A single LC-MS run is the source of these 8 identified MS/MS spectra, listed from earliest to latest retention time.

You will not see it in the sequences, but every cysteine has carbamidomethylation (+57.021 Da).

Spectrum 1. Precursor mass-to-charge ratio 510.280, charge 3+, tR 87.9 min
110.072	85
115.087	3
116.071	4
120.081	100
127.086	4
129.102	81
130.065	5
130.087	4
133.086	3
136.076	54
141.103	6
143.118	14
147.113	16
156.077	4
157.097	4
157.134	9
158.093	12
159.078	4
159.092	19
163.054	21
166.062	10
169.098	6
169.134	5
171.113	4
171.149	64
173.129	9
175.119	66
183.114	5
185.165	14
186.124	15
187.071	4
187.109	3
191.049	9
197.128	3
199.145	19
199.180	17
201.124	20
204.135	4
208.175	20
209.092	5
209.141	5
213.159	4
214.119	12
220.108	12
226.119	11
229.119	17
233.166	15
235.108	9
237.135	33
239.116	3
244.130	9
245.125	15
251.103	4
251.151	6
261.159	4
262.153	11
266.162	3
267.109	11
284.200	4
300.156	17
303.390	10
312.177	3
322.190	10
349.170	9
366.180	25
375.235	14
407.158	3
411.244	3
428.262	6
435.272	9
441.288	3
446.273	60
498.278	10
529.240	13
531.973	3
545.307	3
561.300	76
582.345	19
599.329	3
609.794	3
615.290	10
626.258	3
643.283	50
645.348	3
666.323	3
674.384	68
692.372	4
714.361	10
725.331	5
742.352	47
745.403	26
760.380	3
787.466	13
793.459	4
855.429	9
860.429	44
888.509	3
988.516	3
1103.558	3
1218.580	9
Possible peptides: {"VHEYNVLLDALSR": 0.99}
PTMs: none | Formula: C68H109N19O21 | Calculated mass: 1527.8045 Da | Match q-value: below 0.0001 | Protein: LDL receptor related protein associated protein 1 (LRPAP1, A0ABI7ZB08) | Location: 338-350 | Taxon: Felis catus | Order not fixed by the main ion series: V1-H2
Explained peaks:
110.072,Imm-H
561.300,y5
674.384,y6
175.119,y1
446.273,y4
136.076,Imm-Y
643.283,b5
742.352,b6
237.135,b2
366.180,b3
201.124,internal-LS
300.156,internal-LDA
229.119,internal-LD
186.124,internal-NV-CO
245.125,y2-NH3
185.165,internal-VL-CO
375.235,y3
787.466,y7
529.240,b4
214.119,internal-NV
158.093,y1-NH3
267.109,internal-HE
262.153,y2
615.290,a5
714.361,a6
855.429,b7
173.129,internal-LS-CO
428.262,y4-H2O
209.141,a2
183.114,internal-LS-H2O
725.331,b6-NH3
159.078,internal-DA-CO
187.071,internal-DA
213.159,internal-VL
407.158,internal-EYN
239.116,internal-HE-CO
626.258,b5-NH3
Probably co-isolated: VVLDDKDYFLFR, charge 3, m/z 510.61; its peaks: b2 199.145, y2 322.190, y3 435.272, y5 745.403, y6 860.429, y8 1103.558, y9 1218.580

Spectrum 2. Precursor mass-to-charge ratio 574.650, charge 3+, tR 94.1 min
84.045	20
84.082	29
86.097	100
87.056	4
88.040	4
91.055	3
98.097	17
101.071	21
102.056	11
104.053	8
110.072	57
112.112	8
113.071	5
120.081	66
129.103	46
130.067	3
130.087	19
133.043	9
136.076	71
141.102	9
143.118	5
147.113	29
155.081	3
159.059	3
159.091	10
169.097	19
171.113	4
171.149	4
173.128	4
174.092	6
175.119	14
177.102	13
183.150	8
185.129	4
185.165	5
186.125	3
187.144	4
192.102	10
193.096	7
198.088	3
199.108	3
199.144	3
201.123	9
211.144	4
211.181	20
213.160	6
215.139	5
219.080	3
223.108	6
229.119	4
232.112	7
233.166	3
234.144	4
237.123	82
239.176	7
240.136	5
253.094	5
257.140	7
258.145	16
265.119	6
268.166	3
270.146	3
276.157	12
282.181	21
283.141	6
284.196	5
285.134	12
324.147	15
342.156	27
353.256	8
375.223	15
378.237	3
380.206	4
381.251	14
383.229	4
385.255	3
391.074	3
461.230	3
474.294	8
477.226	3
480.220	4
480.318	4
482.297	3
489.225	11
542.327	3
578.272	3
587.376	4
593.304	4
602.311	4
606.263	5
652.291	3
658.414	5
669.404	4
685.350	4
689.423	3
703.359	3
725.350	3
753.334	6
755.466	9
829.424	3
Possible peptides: {"TYGFHFITPALVVEK": 0.99}
PTMs: none | Formula: C84H124N18O21 | Calculated mass: 1720.9188 Da | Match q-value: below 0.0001 | Protein: Dynein light intermediate chain (DYNC1LI2, A0ABI7W4X0) | Location: 291-305 | Taxon: Felis catus | Order not fixed by the main ion series: T1-Y2, G3-H5, I7-T8
Explained peaks:
86.097,Imm-L/I
237.123,a2
136.076,Imm-Y
120.081,Imm-F
110.072,Imm-H
129.103,y1-H2O
84.082,Imm-K-NH3
147.113,y1
342.156,internal-GFH
282.181,internal-PAL
84.045,Imm-E-H2O
169.097,internal-PA
130.087,y1-NH3
258.145,y2-H2O
375.223,y3
381.251,internal-PALV
276.157,y2
285.134,internal-FH
489.225,internal-GFHF
102.056,Imm-E
755.466,y7
141.102,internal-PA-CO
201.123,internal-VE-CO
474.294,y4
257.140,internal-FH-CO
753.334,b6
213.160,internal-LV
265.119,b2
658.414,y6
606.263,b5
284.196,internal-ALV
185.165,internal-LV-CO
215.139,internal-IT
480.318,internal-PALVV
187.144,internal-IT-CO
587.376,y5
171.149,internal-VV-CO
229.119,internal-VE
383.229,internal-ITPA
185.129,internal-AL
171.113,internal-TP-CO
270.146,internal-TPA
130.067,y2-NH3²⁺
578.272,a5
378.237,y7²⁺
199.144,internal-VV
199.108,internal-TP

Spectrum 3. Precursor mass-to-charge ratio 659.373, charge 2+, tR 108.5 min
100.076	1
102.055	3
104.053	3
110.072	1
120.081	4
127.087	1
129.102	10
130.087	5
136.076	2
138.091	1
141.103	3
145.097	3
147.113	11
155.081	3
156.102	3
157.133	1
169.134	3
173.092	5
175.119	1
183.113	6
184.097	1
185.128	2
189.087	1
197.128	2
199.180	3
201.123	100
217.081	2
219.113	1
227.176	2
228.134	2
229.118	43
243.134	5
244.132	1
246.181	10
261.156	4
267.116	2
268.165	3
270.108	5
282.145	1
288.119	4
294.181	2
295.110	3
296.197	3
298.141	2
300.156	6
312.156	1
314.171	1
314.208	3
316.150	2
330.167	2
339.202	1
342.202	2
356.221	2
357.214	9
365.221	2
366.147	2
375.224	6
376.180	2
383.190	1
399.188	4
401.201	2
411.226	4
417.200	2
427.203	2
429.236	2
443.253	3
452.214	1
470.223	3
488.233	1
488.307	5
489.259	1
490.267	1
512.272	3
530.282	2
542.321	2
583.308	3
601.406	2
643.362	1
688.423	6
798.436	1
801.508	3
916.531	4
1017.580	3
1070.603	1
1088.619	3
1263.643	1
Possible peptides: {"DLATDLSLIEVK isolated at M+1": 0.90}
PTMs: none | Formula: C58H101N13O21 | Calculated mass: 1315.7235 Da | Order not fixed by the main ion series: D1-L2, S7-L8
Explained peaks:
201.123,a2
229.118,b2
147.113,y1
129.102,y1-H2O
246.181,y2
357.214,y3-H2O
375.224,y3
300.156,b3
688.423,y6
488.307,y4
130.087,y1-NH3
270.108,internal-ATD-H2O
243.134,internal-IE
173.092,internal-AT
916.531,y8
288.119,internal-ATD
801.508,y7
1017.580,y9
145.097,internal-AT-CO
443.253,internal-SLIE
1088.619,y10
314.208,internal-LSL
102.055,Imm-E
296.197,internal-LSL-H2O
155.081,internal-AT-H2O
199.180,internal-LI-CO
316.150,internal-DLS
217.081,internal-TD
227.176,internal-LI
401.201,b4
429.236,internal-DLSL
330.167,internal-TDL
298.141,internal-DLS-H2O
185.128,internal-LA
356.221,internal-LIE
342.202,internal-IEV
417.200,internal-TDLS
157.133,internal-LA-CO
312.156,internal-TDL-H2O
383.190,b4-H2O
189.087,internal-TD-CO
1070.603,y10-H2O
282.145,b3-H2O

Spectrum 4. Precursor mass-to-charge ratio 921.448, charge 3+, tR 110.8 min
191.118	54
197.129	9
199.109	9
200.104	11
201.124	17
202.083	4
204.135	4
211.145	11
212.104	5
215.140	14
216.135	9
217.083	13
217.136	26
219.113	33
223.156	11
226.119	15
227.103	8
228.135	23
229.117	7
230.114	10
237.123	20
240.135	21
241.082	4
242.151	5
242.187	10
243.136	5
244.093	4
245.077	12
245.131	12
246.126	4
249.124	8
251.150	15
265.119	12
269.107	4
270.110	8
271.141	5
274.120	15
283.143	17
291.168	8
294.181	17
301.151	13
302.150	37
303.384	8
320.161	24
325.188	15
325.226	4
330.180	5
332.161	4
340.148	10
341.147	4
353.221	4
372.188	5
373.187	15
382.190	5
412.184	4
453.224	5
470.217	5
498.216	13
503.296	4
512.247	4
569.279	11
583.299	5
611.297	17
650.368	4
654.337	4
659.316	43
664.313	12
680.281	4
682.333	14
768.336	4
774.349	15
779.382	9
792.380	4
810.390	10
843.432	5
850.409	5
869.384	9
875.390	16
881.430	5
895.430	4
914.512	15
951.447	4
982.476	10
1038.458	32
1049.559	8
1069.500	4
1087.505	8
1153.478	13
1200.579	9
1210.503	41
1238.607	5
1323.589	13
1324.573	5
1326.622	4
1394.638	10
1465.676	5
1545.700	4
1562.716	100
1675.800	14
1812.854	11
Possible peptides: {"AFTAQASAAMHLPAAIGDYTDFYSSR": 0.99}
PTMs: none | Formula: C123H180N32O39S | Calculated mass: 2761.2806 Da | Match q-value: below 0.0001 | Protein: Fumarylacetoacetase (FAH, A0ABI7ZMZ2) | Location: 106-131 | Taxon: Felis catus | Order not fixed by the main ion series: A1-F2, A4-M10, Y23-R26
Explained peaks:
1562.716,y14
191.118,a2
659.316,y5
1210.503,y10
302.150,b3-H2O
219.113,b2
1038.458,y8
320.161,b3
240.135,internal-PAA
237.123,internal-YT-CO
283.143,internal-TAQ-H2O
875.390,y7
373.187,b4-H2O
774.349,y6
251.150,internal-HL
1675.800,y15
301.151,internal-TAQ
217.083,internal-TD
1153.478,y9
1323.589,y11
265.119,internal-YT
211.145,internal-LP
200.104,internal-AQ
223.156,internal-HL-CO
1812.854,y16
1394.638,y12
230.114,internal-ASA
1200.579,b12
1087.505,b11
249.124,internal-FT
271.141,internal-AQA
242.151,internal-AIG
212.104,internal-ASA-H2O
382.190,internal-MHL
372.188,internal-TAQA
1465.676,y13
332.161,y3-NH3
269.107,internal-MH
353.221,internal-LPAA
512.247,y4
1545.700,y14-NH3
1069.500,b11-H2O

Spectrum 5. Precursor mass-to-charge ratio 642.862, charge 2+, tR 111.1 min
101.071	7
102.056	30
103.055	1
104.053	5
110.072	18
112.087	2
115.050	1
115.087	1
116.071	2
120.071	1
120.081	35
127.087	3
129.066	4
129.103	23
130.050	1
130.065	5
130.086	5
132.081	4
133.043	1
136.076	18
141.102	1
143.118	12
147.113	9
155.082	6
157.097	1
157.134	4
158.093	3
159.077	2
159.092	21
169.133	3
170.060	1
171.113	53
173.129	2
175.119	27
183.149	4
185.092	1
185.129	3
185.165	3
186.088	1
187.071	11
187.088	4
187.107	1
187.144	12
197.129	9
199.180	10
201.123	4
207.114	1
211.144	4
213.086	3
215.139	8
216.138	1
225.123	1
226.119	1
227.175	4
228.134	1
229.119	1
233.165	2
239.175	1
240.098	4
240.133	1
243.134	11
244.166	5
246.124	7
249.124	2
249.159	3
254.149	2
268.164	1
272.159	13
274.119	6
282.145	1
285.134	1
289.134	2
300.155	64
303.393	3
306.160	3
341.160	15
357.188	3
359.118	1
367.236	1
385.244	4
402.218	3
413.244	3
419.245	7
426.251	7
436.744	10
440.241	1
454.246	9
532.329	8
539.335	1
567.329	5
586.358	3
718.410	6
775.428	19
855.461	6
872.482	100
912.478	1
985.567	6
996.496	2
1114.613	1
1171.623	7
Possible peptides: {"LGELPGWILMR": 0.99}
PTMs: none | Formula: C60H97N15O14S | Calculated mass: 1283.7060 Da | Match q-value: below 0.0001 | Protein: ATP synthase F(0) complex subunit f, mitochondrial (ATP5MF, A0ABI7WET9) | Location: 65-75 | Taxon: Felis catus | Order not fixed by the main ion series: none
Explained peaks:
872.482,y7
300.155,b3
171.113,b2
102.056,Imm-E
175.119,y1
159.092,Imm-W
775.428,y6
341.160,internal-PGW
272.159,a3
143.118,a2
187.071,internal-GE
243.134,internal-EL
436.744,y7²⁺
199.180,internal-IL-CO
454.246,internal-LPGW
215.139,internal-EL-CO
532.329,y4
1171.623,y10
419.245,y3
155.082,internal-PG
985.567,y8
718.410,y5
855.461,y7-NH3
567.329,internal-PGWIL
104.053,Imm-M
227.175,internal-IL
385.244,a4
183.149,internal-LP-CO
211.144,internal-LP
402.218,y3-NH3
158.093,y1-NH3
306.160,y2
127.087,internal-PG-CO
413.244,b4
289.134,y2-NH3
159.077,internal-GE-CO
112.087,Imm-R-NH3
1114.613,y9
225.123,internal-EL-H2O
268.164,internal-LPG
282.145,b3-H2O

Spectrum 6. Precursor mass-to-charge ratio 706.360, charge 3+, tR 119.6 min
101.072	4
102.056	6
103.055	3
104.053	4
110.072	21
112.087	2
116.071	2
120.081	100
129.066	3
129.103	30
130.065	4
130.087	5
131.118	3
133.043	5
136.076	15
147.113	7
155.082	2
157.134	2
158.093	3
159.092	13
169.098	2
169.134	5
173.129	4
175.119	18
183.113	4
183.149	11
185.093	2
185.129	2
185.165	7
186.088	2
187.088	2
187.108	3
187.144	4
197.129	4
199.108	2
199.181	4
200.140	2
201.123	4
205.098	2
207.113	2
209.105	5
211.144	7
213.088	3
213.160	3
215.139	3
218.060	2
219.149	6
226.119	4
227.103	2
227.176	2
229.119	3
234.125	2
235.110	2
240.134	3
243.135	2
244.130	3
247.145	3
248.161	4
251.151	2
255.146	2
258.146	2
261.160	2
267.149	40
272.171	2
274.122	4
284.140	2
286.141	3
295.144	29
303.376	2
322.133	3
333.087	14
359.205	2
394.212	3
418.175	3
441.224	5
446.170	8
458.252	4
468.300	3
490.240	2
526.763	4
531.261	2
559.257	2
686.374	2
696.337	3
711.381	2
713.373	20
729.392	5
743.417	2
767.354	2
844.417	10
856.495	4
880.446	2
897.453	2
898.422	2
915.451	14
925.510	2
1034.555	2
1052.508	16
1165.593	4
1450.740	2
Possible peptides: {"FFVLCGDLIHAMPGTPWR": 0.98}
PTMs: only the fixed ones | Formula: C99H145N25O23S2 | Calculated mass: 2116.0387 Da | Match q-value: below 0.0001 | Protein: Serine/threonine-protein phosphatase CPPED1 (CPPED1, A0ABI7WIN5) | Location: 84-101 | Taxon: Felis catus | Order not fixed by the main ion series: L4-C5, G6-L8, P13-T15, P16-W17
Explained peaks:
120.081,Imm-F
267.149,a2
295.144,b2
110.072,Imm-H
713.373,y6
175.119,y1
1052.508,y9
333.087,internal-CGD
915.451,y8
159.092,Imm-W
844.417,y7
446.170,internal-LCGD
185.165,internal-VL-CO
219.149,internal-FV-CO
209.105,internal-HA
133.043,Imm-C(cam)
441.224,y3-NH3
201.123,internal-DL-CO
1165.593,y10
104.053,Imm-M
458.252,y3
199.181,internal-LI-CO
274.122,internal-LC
526.763,y9²⁺
247.145,internal-FV
158.093,y1-NH3
229.119,internal-DL
286.141,internal-GDL
213.160,internal-VL
394.212,b3
199.108,internal-TP
251.151,internal-IH
112.087,Imm-R-NH3
155.082,internal-PG
227.176,internal-LI
898.422,y8-NH3
1450.740,y13
218.060,internal-CG
284.140,internal-PW

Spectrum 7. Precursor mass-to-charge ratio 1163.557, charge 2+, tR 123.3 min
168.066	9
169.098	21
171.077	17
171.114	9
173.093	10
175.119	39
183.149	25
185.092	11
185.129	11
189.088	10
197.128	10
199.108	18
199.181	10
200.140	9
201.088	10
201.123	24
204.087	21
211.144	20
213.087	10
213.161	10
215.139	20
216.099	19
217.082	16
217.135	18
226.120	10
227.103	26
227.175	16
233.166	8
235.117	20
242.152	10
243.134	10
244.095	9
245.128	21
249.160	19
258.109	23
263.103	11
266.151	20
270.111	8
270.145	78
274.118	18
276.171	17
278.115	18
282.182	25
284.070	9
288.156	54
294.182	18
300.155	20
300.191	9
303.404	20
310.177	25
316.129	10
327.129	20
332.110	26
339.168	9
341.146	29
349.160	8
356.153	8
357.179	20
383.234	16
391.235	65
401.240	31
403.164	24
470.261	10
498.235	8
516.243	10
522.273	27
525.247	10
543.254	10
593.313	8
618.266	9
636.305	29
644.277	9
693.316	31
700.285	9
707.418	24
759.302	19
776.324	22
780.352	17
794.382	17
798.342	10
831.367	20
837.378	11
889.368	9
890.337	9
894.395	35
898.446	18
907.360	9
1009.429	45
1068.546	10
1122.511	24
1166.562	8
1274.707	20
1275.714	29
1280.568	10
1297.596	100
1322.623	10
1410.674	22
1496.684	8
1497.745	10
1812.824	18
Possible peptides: {"TSVLLSWEIPENYNSAMPFK": 0.90}
PTMs: none | Formula: C107H160N24O32S | Calculated mass: 2325.1351 Da | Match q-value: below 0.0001 | Protein: protein-tyrosine-phosphatase (PTPRD, A0ABI7XF39) | Location: 1032-1051 | Taxon: Felis catus | Order not fixed by the main ion series: T1-S2, S6-E8, P10-Y13, N14-S15, F19-K20
Explained peaks:
1297.596,y11
270.145,b3-H2O
391.235,y3
288.156,b3
401.240,b4
341.146,internal-PEN
522.273,y4
282.182,internal-SVL-H2O
403.164,internal-SWE
1410.674,y12
294.182,y2
1812.824,y15
171.077,b2-H2O
794.382,y7
276.171,y2-H2O
383.234,b4-H2O
1280.568,y11-NH3
516.243,internal-LSWE
189.088,b2
300.191,internal-SVL
593.313,y5

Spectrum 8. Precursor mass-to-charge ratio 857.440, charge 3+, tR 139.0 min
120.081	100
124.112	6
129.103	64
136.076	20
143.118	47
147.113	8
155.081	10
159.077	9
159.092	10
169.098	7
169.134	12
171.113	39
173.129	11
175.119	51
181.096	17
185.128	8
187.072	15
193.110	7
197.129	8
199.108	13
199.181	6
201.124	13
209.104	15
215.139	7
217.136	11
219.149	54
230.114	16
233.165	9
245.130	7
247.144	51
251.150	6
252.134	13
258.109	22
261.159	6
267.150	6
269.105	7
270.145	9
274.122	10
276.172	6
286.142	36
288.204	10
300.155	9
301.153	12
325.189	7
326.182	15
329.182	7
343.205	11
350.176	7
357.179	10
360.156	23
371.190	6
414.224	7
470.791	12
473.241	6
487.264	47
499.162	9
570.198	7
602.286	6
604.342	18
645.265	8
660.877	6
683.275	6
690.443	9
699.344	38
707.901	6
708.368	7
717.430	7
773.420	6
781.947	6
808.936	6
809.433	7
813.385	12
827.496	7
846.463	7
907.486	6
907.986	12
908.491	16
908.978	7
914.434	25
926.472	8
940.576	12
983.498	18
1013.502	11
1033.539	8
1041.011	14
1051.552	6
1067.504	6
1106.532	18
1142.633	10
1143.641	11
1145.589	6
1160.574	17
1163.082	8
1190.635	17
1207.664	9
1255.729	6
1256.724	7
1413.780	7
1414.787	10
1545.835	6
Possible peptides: {"FFKPGMPFDLMVFVTNPDGSPAR": 0.99}
PTMs: none | Formula: C120H176N28O31S2 | Calculated mass: 2569.2498 Da | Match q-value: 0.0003 | Protein: Complement C3 (C3, A0ABI8ASK7) | Location: 363-385 | Taxon: Felis catus | Order not fixed by the main ion series: F1-D9, L10-V12, G19-S20, P21-A22
Explained peaks:
120.081,Imm-F
175.119,y1
487.264,y5
699.344,y7
914.434,y9
360.156,internal-PFD
1160.574,y11
326.182,y3-NH3
252.134,b4-NH3²⁺
813.385,y8
343.205,y3
1013.502,y10
350.176,y7²⁺
602.286,y6
267.150,a2
1067.504,b9
473.241,internal-PFDL

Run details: Sample: Felis catus. Sample conditions: material: brain tissue; health: healthy. Protease: trypsin. Instrument = Q Exactive HF; fragmentation = HCD.